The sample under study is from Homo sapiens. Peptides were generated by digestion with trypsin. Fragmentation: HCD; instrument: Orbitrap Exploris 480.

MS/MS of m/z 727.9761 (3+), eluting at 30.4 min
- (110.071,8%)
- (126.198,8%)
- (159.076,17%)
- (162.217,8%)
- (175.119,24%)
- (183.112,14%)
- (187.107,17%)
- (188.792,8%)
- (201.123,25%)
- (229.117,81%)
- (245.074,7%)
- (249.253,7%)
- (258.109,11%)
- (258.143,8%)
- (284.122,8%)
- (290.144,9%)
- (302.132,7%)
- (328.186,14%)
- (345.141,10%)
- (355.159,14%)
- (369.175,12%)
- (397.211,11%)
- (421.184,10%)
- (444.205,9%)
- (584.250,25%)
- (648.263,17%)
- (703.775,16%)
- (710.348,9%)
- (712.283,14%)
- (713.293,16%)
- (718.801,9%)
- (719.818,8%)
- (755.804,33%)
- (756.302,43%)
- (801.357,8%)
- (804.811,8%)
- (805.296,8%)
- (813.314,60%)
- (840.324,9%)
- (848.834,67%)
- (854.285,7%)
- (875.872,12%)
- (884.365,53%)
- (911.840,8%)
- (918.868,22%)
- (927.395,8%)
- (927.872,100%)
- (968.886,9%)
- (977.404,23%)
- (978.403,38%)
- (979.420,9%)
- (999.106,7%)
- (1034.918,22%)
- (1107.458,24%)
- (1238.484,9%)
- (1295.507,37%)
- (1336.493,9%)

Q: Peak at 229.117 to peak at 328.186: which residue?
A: Difference 99.069, in line with valine (V) (residue mass 99.068).

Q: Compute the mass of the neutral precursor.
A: Result 2180.906 Da; calc: (m/z − 1.00728) × 3.

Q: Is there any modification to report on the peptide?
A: No modification to report.

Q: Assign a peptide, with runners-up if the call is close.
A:
  IDVSAADSQGMEQHEYMDR (99%)

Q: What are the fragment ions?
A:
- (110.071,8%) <Imm-H>
- (126.198,8%) <?>
- (159.076,17%) <SA internal>
- (162.217,8%) <?>
- (175.119,24%) <y1>
- (183.112,14%) <?>
- (187.107,17%) <VS internal>
- (188.792,8%) <?>
- (201.123,25%) <a2>
- (229.117,81%) <b2>
- (245.074,7%) <?>
- (249.253,7%) <?>
- (258.109,11%) <EQ internal>
- (258.143,8%) <VSA internal>
- (284.122,8%) <DVS-H2O internal>
- (290.144,9%) <y2>
- (302.132,7%) <DVS internal>
- (328.186,14%) <b3>
- (345.141,10%) <SAAD internal>
- (355.159,14%) <?>
- (369.175,12%) <?>
- (397.211,11%) <b4-H2O>
- (421.184,10%) <y3>
- (444.205,9%) <?>
- (584.250,25%) <y4>
- (648.263,17%) <y10 2+>
- (703.775,16%) <y11-NH3 2+>
- (710.348,9%) <?>
- (712.283,14%) <y11 2+>
- (713.293,16%) <y5>
- (718.801,9%) <?>
- (719.818,8%) <?>
- (755.804,33%) <y12 2+>
- (756.302,43%) <y12 2+ isotope>
- (801.357,8%) <?>
- (804.811,8%) <y13-NH3 2+>
- (805.296,8%) <?>
- (813.314,60%) <y13 2+>
- (840.324,9%) <y14-NH3 2+>
- (848.834,67%) <y14 2+>
- (854.285,7%) <?>
- (875.872,12%) <?>
- (884.365,53%) <y15 2+>
- (911.840,8%) <?>
- (918.868,22%) <y16-H2O 2+>
- (927.395,8%) <b10-NH3>
- (927.872,100%) <y16 2+>
- (968.886,9%) <y17-NH3 2+>
- (977.404,23%) <y17 2+>
- (978.403,38%) <y7>
- (979.420,9%) <?>
- (999.106,7%) <?>
- (1034.918,22%) <y18 2+>
- (1107.458,24%) <y8>
- (1238.484,9%) <y9>
- (1295.507,37%) <y10>
- (1336.493,9%) <?>

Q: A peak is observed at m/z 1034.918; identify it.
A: What appears at m/z 1034.918 is y18 2+, namely the last 18 residues (DVSAADSQGMEQHEYMDR), charge 2+.

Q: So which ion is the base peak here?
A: m/z: 927.872 | Ion: y16 2+ | Description: the last 16 residues (SAADSQGMEQHEYMDR), charge 2+